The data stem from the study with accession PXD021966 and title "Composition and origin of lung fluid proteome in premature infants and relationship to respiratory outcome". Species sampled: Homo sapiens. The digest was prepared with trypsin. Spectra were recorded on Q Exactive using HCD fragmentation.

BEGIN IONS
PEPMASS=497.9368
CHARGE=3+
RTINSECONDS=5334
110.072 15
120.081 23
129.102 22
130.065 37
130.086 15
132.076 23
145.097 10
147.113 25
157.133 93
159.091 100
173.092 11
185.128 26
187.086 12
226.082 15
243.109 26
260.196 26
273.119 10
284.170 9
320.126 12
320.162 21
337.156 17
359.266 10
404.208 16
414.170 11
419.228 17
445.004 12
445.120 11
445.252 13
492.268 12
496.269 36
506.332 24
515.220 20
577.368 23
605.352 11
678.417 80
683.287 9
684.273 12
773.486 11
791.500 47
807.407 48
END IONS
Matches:
#1 NQGNTWLTAFVLK | 99%
Chemical formula: C69H106N18O19
Calculated mass: 1490.7882 Da
Mass error: +0.3 ppm
Cleavages seen: 10 of 12
Stretches of unproven order: N1-Q2, G3-N4
Labelled peaks: 120.081: immonium F | 129.102: y1-H2O | 130.086: y1-NH3 | 145.097: int. TA-CO | 147.113: y1 | 159.091: immonium W | 173.092: int. TA | 226.082: b2-NH3 | 243.109: b2 | 260.196: y2 | 273.119: int. GNT | 320.162: int. TAF | 359.266: y3 | 414.170: b4 | 419.228: int. TAFV | 506.332: y4 | 515.220: b5 | 577.368: y5 | 678.417: y6 | 683.287: b6-H2O | 684.273: b6-NH3 | 773.486: y7-H2O | 791.500: y7